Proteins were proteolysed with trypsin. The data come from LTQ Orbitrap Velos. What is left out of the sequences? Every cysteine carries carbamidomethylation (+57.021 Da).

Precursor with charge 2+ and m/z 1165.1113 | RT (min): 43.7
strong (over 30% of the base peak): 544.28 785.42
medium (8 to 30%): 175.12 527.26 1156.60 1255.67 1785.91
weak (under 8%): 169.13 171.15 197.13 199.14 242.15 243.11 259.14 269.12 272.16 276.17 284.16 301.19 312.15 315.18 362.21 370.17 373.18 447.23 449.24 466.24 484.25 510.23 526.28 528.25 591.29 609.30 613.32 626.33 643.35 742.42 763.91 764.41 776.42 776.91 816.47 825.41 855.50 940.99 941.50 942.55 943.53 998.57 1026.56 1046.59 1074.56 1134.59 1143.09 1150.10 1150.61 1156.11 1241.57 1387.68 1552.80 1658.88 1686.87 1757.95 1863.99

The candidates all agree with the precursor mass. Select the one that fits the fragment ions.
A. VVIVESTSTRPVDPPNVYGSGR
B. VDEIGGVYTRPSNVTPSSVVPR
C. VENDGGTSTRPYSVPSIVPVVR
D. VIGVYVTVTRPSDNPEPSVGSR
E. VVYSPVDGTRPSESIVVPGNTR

The answer is E. Matched fragment ions of the b and y series: 2 for A, 1 for B, 1 for C, 2 for D and 18 for E.

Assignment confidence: firm, 99%
Labelled peaks: y15^2+ (785.42), y5 (544.28), y12 (1255.67), y5-NH3 (527.26), y1 (175.12), precursor-NH3^2+ (1156.60), b17 (1785.91), y9 (942.55), y6 (643.35), b2 (199.14), a2 (171.15), y6-NH3 (626.33), PGN internal (269.12), y3-NH3 (373.18), y7 (742.42), precursor-H2O^2+ (1156.11), b16 (1686.87), PVD internal (312.15), y2 (276.17), b10 (1074.56), b13 (1387.68), y18^2+ 13C (941.50), y15-NH3^2+ (776.91), GTR internal (315.18), y15-NH3 (1552.80), PGNT internal (370.17), SPV internal (284.16), y4 (447.23), y15-H2O^2+ (776.42), y18^2+ (940.99), PV internal (197.13), y8 (855.50), b3 (362.21), y5-H2O (526.28), PV-CO internal (169.13), y2-NH3 (259.14), b4 (449.24), PSESIV internal (613.32)